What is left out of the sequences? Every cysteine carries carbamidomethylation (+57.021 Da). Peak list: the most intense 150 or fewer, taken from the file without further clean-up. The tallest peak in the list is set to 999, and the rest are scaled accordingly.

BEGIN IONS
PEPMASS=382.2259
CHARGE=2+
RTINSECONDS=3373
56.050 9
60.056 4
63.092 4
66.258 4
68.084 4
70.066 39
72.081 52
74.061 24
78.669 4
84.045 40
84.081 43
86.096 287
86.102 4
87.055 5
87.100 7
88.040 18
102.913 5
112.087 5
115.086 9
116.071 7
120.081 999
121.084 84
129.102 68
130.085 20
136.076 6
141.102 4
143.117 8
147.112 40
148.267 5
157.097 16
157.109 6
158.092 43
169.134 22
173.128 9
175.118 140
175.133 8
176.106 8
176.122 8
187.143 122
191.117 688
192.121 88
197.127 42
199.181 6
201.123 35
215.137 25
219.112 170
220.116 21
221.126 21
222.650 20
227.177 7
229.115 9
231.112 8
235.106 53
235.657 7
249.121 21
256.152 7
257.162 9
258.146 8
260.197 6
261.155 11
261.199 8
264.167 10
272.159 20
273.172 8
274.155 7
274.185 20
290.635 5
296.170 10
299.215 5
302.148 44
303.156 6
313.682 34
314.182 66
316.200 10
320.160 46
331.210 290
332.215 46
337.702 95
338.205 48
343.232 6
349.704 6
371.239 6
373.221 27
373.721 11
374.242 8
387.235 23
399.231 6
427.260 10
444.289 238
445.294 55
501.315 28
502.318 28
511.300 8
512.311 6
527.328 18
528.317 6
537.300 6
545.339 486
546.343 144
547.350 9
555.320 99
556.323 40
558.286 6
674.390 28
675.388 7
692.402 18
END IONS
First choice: AFTLGVR
Confidence in the match: 0.99
Theoretical neutral mass: 762.4388 Da
Error: -2.1 ppm
Bonds covered: 6 of 6
Species: Saccharomyces cerevisiae
Termini: one end was not made by the enzyme
Stretches of unproven order: none
Peak identities: imm(V) = 72.081, imm(T) = 74.061, imm(L/I) = 86.096, imm(L/I) isotope = 87.100, imm(R-NH3) = 112.087, imm(F) = 120.081, imm(F) isotope = 121.084, GV-CO internal = 129.102, GV internal = 157.097, y1-H2O = 157.109, y1-NH3 = 158.092, y1 = 175.118, y1 isotope = 176.122, TL-CO internal = 187.143, a2 = 191.117, a2 isotope = 192.121, TL-H2O internal = 197.127, TL internal = 215.137, b2 = 219.112, b2 isotope = 220.116, FT-CO internal = 221.126, y4²⁺ = 222.650, FT-H2O internal = 231.112, FT internal = 249.121, y2-NH3 = 257.162, y5-H2O²⁺ = 264.167, TLG internal = 272.159, y5²⁺ = 273.172, y2 = 274.185, b3-H2O = 302.148, y3-NH3 = 314.182, b3 = 320.160, y3 = 331.210, y3 isotope = 332.215, y6-H2O²⁺ = 337.702, y6-H2O²⁺ isotope = 338.205, precursor-H2O²⁺ = 373.221, precursor-H2O²⁺ isotope = 373.721, y4-NH3 = 427.260, y4 = 444.289, y4 isotope = 445.294, y5-H2O = 527.328, y5-NH3 = 528.317, y5 = 545.339, y5 isotope = 546.343, y5 2nd isotope = 547.350, y6-H2O = 674.390, y6-H2O isotope = 675.388, y6 = 692.402

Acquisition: Derived from Saccharomyces cerevisiae. Benchmark study testing how statistical analysis affects the detection of differentially abundant proteins in label-free LC-MS/MS. Four samples with a constant yeast tryptic digest background were spiked with six proteins at different known amounts, and each sample was analysed in three acquisitions. This project holds the OpenMS analysis exported to mzTab. Sample details: strain: S288c (ATCC 204508); material: tryptic digest of whole cells with spiked-in protein digests; spike-in mixture: sample 1. Proteins were proteolysed with trypsin. Instrument: Q Exactive; fragmentation: HCD.